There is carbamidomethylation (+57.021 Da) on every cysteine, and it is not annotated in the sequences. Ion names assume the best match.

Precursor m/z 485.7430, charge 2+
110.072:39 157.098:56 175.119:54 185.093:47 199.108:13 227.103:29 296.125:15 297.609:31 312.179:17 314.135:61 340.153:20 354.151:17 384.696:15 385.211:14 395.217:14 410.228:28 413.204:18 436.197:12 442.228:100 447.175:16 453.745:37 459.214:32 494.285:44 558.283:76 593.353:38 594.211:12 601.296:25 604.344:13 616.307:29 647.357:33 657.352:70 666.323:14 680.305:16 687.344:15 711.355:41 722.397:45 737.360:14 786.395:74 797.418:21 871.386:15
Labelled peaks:
m/z 175.119: y(1)+
m/z 312.179: y(2)+
m/z 459.214: y(3)+
m/z 558.283: y(4)+
m/z 657.352: y(5)+
m/z 786.395: y(6)+
m/z 442.228: y(7)++
m/z 185.093: b(2)+
m/z 314.135: b(3)+
m/z 413.204: b(4)+
m/z 395.217: y(3)-CH4SO+
m/z 494.285: y(4)-CH4SO+
m/z 593.353: y(5)-CH4SO+
m/z 722.397: y(6)-CH4SO+
m/z 384.696: y(6)-H2O++
m/z 410.228: y(7)-CH4SO++
m/z 296.125: b(3)-H2O+
m/z 157.098: a(2)+
m/z 385.211: a(4)+
m/z 453.745: parent-CH4SO++
m/z 199.108: internal PE-CO
m/z 227.103: internal PE
m/z 110.072: immonium H
Proposed sequence: SPEVVM[Oxidation]HR
Posterior probability: 99%
Next best: none found
Modified residues: oxidation on M6
Molecular formula: C40H67N13O13S
Calculated monoisotopic mass: 969.4702 Da
Intensity explained: 73%
Backbone bonds with an ion: 7 of 7
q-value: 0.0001
Species: Rhizobium etli
Measured neutral mass: 969.471 Da

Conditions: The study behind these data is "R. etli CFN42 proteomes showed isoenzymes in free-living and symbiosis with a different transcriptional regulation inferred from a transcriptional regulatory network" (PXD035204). The sample is from Rhizobium etli CFN 42. The protease used was trypsin. Note that the data were acquired on LTQ with HCD fragmentation.